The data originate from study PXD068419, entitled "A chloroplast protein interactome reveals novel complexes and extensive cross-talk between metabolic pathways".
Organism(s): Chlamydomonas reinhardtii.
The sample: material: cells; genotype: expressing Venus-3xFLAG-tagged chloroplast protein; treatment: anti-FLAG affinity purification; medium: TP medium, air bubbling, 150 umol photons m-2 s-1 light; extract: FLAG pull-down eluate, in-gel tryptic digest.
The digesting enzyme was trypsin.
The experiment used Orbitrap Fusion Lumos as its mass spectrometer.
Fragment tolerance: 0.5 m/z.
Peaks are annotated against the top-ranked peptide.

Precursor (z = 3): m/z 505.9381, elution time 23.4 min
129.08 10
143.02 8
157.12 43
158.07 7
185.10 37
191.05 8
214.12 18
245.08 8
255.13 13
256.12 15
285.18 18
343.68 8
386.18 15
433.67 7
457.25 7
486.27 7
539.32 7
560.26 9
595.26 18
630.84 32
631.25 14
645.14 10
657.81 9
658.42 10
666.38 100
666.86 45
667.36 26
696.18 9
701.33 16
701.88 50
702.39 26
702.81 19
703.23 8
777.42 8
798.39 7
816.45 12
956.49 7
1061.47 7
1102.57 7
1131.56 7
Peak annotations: 386.18 (y4) | 457.25 (y5 +A) | 560.26 (y11 2+) | 595.26 (y12 2+ +A) | 630.84 (y13 2+ +A) | 666.38 (y14 2+ +A) | 701.88 (y15 2+ +A) | 185.10 (b2 +LA) | 256.12 (b3 +A) | 701.33 (b7) | 816.45 (b8 +D) | 255.13 (y2-NH3) | 1102.57 (a12) | 157.12 (a2 or y1-H2O) | 657.81 (y14-NH3 2+ or y14-H2O 2+)
What it could be: {"LAAAAFRDTAAAGGPR": "99%"}
Mods: none | Calculated mass: 1514.7954 Da | Precursor error: -1.9 ppm | Matched intensity: 55% | Backbone bonds with an ion: 9 of 15 | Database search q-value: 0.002 | Source protein: RRM domain-containing protein (CHLRE_10g462250v5, A0A2K3DBZ4) | Protein positions: 290-305 | Measured neutral mass: 1514.792 Da | Order taken from the database: F6-R7, T9-A11, G13-R16